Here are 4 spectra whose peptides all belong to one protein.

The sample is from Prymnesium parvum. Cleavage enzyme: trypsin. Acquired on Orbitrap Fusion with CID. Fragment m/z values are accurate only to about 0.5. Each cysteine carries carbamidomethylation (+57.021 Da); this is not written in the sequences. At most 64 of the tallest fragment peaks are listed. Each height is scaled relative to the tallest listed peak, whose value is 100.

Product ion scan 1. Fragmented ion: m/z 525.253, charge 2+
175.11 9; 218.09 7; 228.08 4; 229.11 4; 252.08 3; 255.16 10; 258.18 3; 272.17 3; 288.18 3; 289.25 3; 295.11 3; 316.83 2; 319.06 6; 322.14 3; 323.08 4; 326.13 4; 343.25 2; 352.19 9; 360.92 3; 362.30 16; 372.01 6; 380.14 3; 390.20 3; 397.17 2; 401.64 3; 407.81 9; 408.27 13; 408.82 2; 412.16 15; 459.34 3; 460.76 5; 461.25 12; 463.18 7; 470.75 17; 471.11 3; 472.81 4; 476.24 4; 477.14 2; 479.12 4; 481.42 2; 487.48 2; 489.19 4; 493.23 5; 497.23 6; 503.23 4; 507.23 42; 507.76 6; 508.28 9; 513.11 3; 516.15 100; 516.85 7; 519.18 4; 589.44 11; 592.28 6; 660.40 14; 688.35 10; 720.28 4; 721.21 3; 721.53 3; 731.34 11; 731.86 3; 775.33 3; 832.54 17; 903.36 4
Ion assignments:
362.30 y3 +SQK
589.44 y5 +QV
660.40 y6 +A
731.34 y7 +A
832.54 y8 +T
218.09 b2 +GC
319.06 b3 +T
390.20 b4 +A
688.35 b7 +AQV
775.33 b8 +S
903.36 b9 +Q
258.18 y2-NH3
407.81 y8-H2O^2
461.25 y4 or b5
516.15 prec-H2O^2
Sequence: GCTAAQVSQK (near certain)

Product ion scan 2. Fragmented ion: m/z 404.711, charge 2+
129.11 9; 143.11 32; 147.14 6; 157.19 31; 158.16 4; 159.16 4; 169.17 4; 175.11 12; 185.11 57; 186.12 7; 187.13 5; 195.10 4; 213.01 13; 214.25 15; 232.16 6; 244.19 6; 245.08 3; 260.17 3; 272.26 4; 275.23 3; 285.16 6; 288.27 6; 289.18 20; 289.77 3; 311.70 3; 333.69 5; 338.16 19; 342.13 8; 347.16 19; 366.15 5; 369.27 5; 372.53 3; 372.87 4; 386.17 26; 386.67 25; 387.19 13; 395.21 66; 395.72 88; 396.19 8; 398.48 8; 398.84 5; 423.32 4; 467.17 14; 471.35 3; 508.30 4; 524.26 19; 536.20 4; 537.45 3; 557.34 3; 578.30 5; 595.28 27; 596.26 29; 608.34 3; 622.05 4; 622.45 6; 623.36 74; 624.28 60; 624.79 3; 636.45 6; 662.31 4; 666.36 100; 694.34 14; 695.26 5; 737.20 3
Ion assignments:
147.14 y1 +K
423.32 y3 +FE
524.26 y4 +T
595.28 y5 +A
666.36 y6 +A
143.11 b2 +AA
214.25 b3 +A
285.16 b4 +A
386.17 b5 +T
662.31 b7 +FE
129.11 y1-H2O
578.30 y5-NH3
289.18 y5-H2O^2
395.72 prec-H2O^2
Sequence: AAAATFEK (near certain)

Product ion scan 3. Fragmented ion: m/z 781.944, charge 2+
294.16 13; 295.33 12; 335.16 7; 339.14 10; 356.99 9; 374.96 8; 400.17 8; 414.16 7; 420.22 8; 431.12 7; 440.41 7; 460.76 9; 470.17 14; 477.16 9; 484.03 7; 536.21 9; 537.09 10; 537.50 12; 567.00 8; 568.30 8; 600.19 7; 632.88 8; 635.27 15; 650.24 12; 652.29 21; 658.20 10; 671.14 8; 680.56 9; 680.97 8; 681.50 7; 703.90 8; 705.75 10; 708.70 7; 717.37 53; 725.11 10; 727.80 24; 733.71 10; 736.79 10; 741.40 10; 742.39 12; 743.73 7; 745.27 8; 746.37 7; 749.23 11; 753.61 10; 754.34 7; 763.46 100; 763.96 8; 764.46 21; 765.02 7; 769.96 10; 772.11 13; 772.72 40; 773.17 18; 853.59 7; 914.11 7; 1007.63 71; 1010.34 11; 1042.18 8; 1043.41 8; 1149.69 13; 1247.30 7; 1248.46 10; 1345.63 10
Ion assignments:
414.16 y4
420.22 y9^2
1007.63 y11 +PA
568.30 y12^2 +K
717.37 y16^2
356.99 b4
1149.69 b13
1345.63 b15 +PV
339.14 b4-H2O
635.27 b7-H2O
400.17 a5
772.72 prec-H2O^2
Sequence: ELGGAKPASAPVAPVAK (near certain)

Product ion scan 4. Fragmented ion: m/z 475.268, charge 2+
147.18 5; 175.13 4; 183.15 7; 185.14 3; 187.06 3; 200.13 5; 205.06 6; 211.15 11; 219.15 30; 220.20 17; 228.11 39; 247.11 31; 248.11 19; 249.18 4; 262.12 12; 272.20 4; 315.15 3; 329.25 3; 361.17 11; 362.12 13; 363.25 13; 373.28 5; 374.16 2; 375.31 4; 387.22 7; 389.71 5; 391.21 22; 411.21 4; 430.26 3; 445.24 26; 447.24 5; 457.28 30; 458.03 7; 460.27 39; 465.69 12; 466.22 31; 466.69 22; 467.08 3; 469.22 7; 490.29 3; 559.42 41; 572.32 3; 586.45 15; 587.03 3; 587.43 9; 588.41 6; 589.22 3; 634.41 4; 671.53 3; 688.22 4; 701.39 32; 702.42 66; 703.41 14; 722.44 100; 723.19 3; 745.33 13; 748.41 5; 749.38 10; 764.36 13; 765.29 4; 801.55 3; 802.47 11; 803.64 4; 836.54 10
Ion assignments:
147.18 y1 +K
262.12 y2 +D
361.17 y3 +V
460.27 y4 +V
559.42 y5 +V
722.44 y6 +Y
836.54 y7 +N
228.11 b2 +LN
391.21 b3 +Y
490.29 b4 +V
211.15 b2-NH3
373.28 b3-H2O
572.32 b5-NH3
200.13 a2
363.25 a3
466.22 prec-H2O^2
Sequence: LNYVVVDK (near certain)

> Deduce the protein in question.
Uncharacterized protein (AB1Y20_006965, A0AB34J1V7).